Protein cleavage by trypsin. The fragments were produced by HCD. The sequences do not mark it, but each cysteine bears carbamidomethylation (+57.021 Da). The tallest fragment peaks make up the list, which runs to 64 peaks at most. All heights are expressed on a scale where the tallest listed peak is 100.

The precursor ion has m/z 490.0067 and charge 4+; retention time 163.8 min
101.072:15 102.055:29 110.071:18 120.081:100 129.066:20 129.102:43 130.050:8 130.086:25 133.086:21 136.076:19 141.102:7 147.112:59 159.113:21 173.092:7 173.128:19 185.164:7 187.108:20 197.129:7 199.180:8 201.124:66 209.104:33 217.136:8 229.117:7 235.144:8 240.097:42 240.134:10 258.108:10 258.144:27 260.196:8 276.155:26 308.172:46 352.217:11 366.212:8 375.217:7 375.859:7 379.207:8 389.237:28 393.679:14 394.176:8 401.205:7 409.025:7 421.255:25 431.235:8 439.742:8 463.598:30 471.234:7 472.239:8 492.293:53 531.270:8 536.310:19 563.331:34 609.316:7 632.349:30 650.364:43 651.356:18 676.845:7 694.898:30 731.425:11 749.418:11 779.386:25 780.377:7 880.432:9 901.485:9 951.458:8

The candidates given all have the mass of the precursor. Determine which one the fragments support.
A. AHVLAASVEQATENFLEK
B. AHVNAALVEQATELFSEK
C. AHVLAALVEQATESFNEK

AHVLAASVEQATENFLEK (A).

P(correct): 98%
Peak labels: 101.072: Q immonium, 102.055: E immonium, 110.071: H immonium, 120.081: F immonium, 129.102: y1-H2O, 130.086: y1-NH3, 147.112: y1, 159.113: SV-CO internal, 173.092: AT internal, 187.108: SV internal, 201.124: VE-CO internal, 209.104: b2, 229.117: VE internal, 240.097: EQ-H2O internal, 258.108: EQ internal, 258.144: y2-H2O, 276.155: y2, 308.172: b3, 366.212: b8-H2O^2+, 375.217: b8^2+, 389.237: y3, 421.255: b4, 439.742: b9^2+, 492.293: b5, 531.270: y9-H2O^2+, 536.310: y4, 563.331: b6, 632.349: b7-H2O, 650.364: b7, 731.425: b8-H2O, 749.418: b8, 779.386: y6, 880.432: y7